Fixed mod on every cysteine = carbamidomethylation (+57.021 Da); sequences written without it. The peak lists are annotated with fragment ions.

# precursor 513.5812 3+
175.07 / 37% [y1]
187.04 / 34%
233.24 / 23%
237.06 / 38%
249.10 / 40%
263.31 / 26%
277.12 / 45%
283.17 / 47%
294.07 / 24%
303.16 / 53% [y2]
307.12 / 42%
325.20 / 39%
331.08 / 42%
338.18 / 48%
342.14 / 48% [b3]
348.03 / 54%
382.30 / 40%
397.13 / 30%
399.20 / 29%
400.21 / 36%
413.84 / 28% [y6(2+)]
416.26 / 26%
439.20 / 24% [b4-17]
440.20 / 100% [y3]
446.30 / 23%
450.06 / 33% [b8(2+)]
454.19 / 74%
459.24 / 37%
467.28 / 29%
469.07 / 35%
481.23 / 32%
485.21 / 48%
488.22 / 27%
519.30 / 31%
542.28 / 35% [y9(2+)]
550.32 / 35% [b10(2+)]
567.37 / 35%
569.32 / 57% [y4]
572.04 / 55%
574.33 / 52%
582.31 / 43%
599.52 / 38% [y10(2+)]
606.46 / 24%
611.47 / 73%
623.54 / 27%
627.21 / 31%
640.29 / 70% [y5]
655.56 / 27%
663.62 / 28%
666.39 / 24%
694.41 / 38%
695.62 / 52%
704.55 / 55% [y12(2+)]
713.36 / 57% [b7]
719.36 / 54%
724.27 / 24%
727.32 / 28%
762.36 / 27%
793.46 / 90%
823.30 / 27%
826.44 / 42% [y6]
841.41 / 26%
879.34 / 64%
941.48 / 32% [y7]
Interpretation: MPLNAADWAEHQR (confidence 99%)
PTMs: none
Error: +7.9 ppm
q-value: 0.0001
Neutral mass: 1537.722 Da

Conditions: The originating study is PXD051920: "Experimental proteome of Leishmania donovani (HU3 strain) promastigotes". Source species: Leishmania donovani. Protein digestion was performed with trypsin. The data come from LTQ Orbitrap Velos. The fragment scans are low resolution (about ±0.5 m/z).